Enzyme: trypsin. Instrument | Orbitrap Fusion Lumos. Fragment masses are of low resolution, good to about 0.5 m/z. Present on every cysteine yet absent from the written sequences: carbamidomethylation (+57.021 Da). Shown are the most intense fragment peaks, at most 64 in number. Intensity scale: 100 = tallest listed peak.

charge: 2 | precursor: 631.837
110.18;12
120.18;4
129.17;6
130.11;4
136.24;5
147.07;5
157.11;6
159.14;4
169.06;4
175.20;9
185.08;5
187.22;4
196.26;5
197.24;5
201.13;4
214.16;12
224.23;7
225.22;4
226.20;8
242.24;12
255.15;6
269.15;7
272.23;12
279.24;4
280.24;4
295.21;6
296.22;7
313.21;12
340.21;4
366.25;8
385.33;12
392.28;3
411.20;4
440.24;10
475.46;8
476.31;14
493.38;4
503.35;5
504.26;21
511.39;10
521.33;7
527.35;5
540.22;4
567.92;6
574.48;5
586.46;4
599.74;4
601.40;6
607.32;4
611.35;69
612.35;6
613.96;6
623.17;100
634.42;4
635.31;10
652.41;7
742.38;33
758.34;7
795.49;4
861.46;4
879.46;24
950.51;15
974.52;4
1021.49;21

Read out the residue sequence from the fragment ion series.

In neutral form, the 2+ precursor at m/z 631.837 has a mass of 1261.659 Da.

y ions in order from the C-terminus, measured from water plus a proton (19.018):
y1 175.20: +156.18 = R
y2 272.23: +97.03 = P
y3 385.33: +113.10 = L/I
y5 611.35: +226.02 = perhaps E + P, or L/I + L/I (order unknown)
y6 742.38: +131.03 = M
y7 879.46: +137.08 = H
y8 950.51: +71.05 = A
y9 1021.49: +70.98 = A
Taking the last y ion from MH+ leaves 241.18 = perhaps K/Q + L/I (order unknown)

b series, reading in from the N-terminus, initial value a proton (1.007):
b2 242.24: +241.23 = perhaps K/Q + L/I (order unknown)
b3 313.21: +70.97 = A
b5 521.33: +208.12 = perhaps A + H (order unknown)
b6 652.41: +131.08 = M

Together the steps give {241.23}AAHM{226.02}LPR, with each open stretch written as its mass. L = Leu or Ile.

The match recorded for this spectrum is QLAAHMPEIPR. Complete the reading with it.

QL weighs 241.143, for the gap of 241.23.
PE weighs 226.095, for the gap of 226.02.
Its calculated mass is 1261.660 Da, and the precursor gives 1261.659.

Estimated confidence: very high, 99%
Fragment ions:
110.18 → Imm-H
157.11 → y1-18
175.20 → y1
214.16 → a2
224.23 → b2-18
242.24 → b2
255.15 → y2-17
272.23 → y2
295.21 → b3-18
296.22 → b3-17
313.21 → b3
366.25 → b4-18
385.33 → y3
503.35 → b5-18
504.26 → b5-17
511.39 → y9(2+)
521.33 → b5
567.92 → y10(2+)
611.35 → y5
612.35 → y5 13C
623.17 → prec-18(2+)
634.42 → b6-18
635.31 → b6-17
652.41 → b6
742.38 → y6
879.46 → y7
950.51 → y8
974.52 → b9-17
1021.49 → y9